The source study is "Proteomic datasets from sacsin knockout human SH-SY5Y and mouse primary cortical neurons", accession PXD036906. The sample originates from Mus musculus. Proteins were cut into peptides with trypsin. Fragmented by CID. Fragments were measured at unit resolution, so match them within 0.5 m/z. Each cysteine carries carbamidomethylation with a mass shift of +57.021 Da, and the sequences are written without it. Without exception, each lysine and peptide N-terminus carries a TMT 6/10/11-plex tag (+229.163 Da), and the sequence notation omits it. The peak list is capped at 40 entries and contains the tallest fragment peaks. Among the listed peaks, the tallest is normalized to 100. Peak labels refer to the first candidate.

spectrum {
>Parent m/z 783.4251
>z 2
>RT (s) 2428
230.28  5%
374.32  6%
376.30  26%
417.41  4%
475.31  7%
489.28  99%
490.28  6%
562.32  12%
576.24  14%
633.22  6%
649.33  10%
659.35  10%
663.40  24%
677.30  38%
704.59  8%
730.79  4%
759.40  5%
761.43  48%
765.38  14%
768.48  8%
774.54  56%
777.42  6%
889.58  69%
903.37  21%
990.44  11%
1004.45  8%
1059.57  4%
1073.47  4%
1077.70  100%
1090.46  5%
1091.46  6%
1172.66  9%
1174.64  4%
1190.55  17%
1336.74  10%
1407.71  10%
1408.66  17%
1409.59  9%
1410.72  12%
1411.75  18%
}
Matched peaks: b2 = 374.32, y1 = 376.30, y2 = 475.31, b3 = 489.28, b3 iso1 = 490.28, y3 = 562.32, b4 = 576.24, a5 = 649.33, b5-H2O = 659.35, y4 = 663.40, b5 = 677.30, parent-H2O++ = 774.54, y6 = 889.58, b7 = 903.37, y7 = 990.44, b8 = 1004.45, y8-H2O = 1059.57, b9-H2O = 1073.47, y8 = 1077.70, b9 = 1091.46, b10-H2O = 1172.66, y9-H2O = 1174.64, b10 = 1190.55
Interpretation: GSDSTPETSVK
Match confidence: near certain
Not ruled out: none close
Modified residues: only the fixed ones
Calculated mass: 1564.8350 Da
Backbone bonds with an ion: 8 of 10
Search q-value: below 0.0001
Protein: Zinc finger RNA binding protein 2 (Zfr2, E9Q5M4)
Protein positions: 304-314
Protein's organism: Mus musculus
Neutral mass: 1564.836 Da
Stretches of unproven order: G1-S2, P6-E7